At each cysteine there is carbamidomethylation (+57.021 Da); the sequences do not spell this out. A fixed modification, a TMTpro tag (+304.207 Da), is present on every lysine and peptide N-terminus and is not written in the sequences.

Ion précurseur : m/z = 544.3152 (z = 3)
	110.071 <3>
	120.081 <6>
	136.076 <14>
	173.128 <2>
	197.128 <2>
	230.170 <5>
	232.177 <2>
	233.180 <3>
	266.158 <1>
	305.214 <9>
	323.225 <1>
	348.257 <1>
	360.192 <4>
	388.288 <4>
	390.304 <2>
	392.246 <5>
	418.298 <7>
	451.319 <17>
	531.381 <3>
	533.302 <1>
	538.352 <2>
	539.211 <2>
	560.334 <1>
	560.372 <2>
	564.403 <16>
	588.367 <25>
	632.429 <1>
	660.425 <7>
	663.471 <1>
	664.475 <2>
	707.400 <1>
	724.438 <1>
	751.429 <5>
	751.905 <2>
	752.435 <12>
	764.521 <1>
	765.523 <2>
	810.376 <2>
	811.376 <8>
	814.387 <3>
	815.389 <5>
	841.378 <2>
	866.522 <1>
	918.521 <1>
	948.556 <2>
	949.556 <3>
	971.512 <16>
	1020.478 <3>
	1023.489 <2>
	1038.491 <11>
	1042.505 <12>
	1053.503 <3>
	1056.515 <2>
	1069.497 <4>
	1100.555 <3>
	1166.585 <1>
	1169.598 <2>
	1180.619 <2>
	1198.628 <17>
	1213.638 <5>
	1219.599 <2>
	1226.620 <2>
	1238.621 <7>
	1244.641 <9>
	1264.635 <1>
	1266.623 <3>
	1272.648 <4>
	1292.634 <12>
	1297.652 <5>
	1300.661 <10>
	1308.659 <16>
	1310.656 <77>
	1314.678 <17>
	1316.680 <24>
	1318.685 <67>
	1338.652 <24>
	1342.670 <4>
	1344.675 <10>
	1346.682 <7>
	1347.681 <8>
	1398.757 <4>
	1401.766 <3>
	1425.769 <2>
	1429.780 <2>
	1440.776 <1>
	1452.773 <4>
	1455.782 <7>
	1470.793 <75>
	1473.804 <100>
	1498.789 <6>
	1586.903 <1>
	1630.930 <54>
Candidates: no reliable match
Precursor neutral mass: 1629.924 Da

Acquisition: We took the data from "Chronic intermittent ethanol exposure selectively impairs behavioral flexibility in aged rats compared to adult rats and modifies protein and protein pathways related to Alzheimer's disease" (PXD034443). Sample source (organism): Rattus norvegicus. Sample conditions: material: hippocampus; time: aged (70 weeks old at start); tmt mix: ethanol gavage and water gavage rats; fraction: 21. Digested with trypsin. Which instrument? Q Exactive HF.